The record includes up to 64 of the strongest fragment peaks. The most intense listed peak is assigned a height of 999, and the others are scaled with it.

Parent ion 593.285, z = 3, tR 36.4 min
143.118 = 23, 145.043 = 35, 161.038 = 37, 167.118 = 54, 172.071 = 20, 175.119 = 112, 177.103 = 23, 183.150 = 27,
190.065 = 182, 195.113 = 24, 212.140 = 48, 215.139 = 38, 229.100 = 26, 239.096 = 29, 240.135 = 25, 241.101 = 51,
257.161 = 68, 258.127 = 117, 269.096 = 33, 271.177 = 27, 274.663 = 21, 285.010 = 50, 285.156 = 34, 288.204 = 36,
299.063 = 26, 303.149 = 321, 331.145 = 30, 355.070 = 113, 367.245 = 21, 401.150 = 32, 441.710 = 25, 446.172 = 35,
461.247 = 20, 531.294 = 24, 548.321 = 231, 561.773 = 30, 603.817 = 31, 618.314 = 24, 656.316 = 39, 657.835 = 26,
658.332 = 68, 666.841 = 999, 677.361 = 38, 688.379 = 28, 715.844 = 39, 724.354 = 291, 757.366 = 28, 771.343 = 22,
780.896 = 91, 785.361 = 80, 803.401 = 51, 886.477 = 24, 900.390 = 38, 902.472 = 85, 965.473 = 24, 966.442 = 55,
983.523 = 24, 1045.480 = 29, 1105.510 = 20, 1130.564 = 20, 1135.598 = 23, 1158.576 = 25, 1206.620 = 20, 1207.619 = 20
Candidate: (cam)-C(cam)IDPIRC(cam)EEPYLR (confidence 0.75)
Annotation: y1 +R at 175.119; y2 +L at 288.204; y4 +PY at 548.321; y4 2+ at 274.663; y5 +E at 677.361; y7 +C(cam)E at 966.442; y8 2+ +R at 561.773; y9 2+ +I at 618.314; y10 2+ +P at 666.841; y11 2+ +D at 724.354; y12 2+ +I at 780.896; b2 +(cam)-C(cam)I at 331.145; b3 +D at 446.172; y2-NH3 at 271.177; y4-NH3 at 531.294; y8-NH3 at 1105.510; y10-H2O 2+ at 657.835; y10-NH3 2+ at 658.332; y11-NH3 2+ at 715.844; a1 at 190.065; a2 at 303.149; internal PIR at 367.245; internal PIRC(cam)E at 656.316; internal PIRC(cam)EE at 785.361

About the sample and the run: Sample source (organism): Sus scrofa domesticus. The protease here was trypsin. The instrument was Q Exactive HF, and the fragmentation method was HCD.